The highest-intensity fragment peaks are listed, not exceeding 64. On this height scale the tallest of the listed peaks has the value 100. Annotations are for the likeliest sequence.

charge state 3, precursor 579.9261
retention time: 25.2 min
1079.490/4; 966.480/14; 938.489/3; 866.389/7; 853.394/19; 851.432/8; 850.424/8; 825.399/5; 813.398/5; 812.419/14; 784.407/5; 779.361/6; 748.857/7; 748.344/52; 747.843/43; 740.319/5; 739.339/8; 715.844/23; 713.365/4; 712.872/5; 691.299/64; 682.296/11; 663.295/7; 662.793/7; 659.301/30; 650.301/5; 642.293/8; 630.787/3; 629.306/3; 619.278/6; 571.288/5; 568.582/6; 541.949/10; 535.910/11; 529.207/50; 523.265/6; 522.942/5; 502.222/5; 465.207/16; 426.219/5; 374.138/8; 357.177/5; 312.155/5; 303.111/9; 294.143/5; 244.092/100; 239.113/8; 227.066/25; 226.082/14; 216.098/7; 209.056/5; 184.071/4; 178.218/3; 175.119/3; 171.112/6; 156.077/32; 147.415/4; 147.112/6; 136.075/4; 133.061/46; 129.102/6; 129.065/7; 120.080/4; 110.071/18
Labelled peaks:
m/z 156.077: y1 +H
m/z 303.111: y2 +M(ox)
m/z 529.207: y4 +PE
m/z 642.293: y5 +L
m/z 779.361: y6 +H
m/z 866.389: y7 +S
m/z 502.222: y8^2 +H
m/z 619.278: y10^2 +SF
m/z 662.793: y11^2 +S
m/z 691.299: y12^2 +G
m/z 747.843: y13^2 +L
m/z 244.092: b2 +DQ
m/z 357.177: b3 +L
m/z 239.113: y2-64
m/z 465.207: y4-64
m/z 630.787: y11-64^2
m/z 659.301: y12-64^2
m/z 682.296: y12-18^2
m/z 715.844: y13-64^2
m/z 226.082: b2-18
m/z 227.066: b2-17
m/z 216.098: a2
m/z 171.112: LG internal
m/z 374.138: PEM(ox) internal
m/z 110.071: immonium H
m/z 120.080: immonium F
m/z 663.295: y11^2 M+1
m/z 748.344: y13^2 M+1
m/z 748.857: y13^2 M+2
First choice: DQLGSSFHSHLPEM(ox)H 0.99
Elemental formula: C74H108N22O25S; Calculated monoisotopic mass: 1736.7577 Da; Precursor mass error: -0.7 ppm; Share of listed intensity explained: 69%; Backbone bonds with an ion: 11 of 14; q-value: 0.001; Precursor neutral mass: 1736.756 Da; Residues whose order the peaks leave open: D1-Q2, S6-F7, P12-E13

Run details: Recorded for this sample: run type: standard; material: synthetic tryptic peptide pool. Instrument: Orbitrap Fusion ETD, HCD. No biological sample was used; the peptides were synthesised.